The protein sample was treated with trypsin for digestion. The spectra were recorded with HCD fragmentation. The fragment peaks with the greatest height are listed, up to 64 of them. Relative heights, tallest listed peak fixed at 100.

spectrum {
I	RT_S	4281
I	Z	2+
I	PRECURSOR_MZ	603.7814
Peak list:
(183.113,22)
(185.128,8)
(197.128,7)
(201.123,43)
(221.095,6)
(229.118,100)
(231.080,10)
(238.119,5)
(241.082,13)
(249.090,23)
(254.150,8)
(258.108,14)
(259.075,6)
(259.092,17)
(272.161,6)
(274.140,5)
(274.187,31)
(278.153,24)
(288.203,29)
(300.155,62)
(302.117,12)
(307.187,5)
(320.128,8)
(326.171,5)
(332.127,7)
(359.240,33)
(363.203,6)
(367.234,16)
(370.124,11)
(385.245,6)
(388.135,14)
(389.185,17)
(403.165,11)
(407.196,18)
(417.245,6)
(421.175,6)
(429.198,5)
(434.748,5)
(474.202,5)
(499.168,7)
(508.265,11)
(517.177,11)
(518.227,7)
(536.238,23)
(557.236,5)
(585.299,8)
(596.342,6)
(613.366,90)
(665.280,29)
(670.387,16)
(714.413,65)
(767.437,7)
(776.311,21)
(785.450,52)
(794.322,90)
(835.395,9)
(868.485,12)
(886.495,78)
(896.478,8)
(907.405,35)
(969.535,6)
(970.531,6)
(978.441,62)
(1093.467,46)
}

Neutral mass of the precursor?
Neutral mass: 1205.548 Da; formula: (m/z − 1.00728) × 2.

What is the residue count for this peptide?
10 residues.

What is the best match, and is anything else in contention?
* LDAIEEEEMK: confident

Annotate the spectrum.
- 185.128: internal-AI
- 201.123: a2
- 229.118: b2
- 241.082: internal-EE-18
- 259.092: internal-EE
- 272.161: a3
- 278.153: y2
- 300.155: b3
- 370.124: internal-EEE-18
- 388.135: internal-EEE
- 389.185: y3-18
- 407.196: y3
- 429.198: internal-DAIE
- 517.177: internal-EEEE
- 518.227: y4-18
- 536.238: y4
- 665.280: y5
- 776.311: y6-18
- 794.322: y6
- 907.405: y7
- 978.441: y8
- 1093.467: y9
Probably co-isolated: ATM[Oxidation]TATPVELR (2+, m/z 603.31): y2 288.203, b3 320.128, y3 417.245, b4 421.175, y5 613.366, y6 714.413, y7 785.450, y8 886.495